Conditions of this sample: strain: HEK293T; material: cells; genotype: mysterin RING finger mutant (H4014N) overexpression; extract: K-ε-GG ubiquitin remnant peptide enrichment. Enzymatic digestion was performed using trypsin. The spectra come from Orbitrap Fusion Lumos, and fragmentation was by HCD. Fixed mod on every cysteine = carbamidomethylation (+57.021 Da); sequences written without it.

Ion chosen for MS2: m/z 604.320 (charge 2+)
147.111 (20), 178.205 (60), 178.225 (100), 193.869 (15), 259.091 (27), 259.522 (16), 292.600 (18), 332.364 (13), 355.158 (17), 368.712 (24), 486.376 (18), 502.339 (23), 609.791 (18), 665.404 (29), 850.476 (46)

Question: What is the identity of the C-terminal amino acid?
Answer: Lysine (K).

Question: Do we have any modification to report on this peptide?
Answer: Yes, the peptide is modified: a diglycine remnant of ubiquitin on K8.

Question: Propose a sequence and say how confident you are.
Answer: EEVGQYLK[GG]K (98%)

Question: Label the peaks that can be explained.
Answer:
y6	850.476
y4	665.404
b2	259.091
y3	502.339
y1	147.111

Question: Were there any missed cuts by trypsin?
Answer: It has none.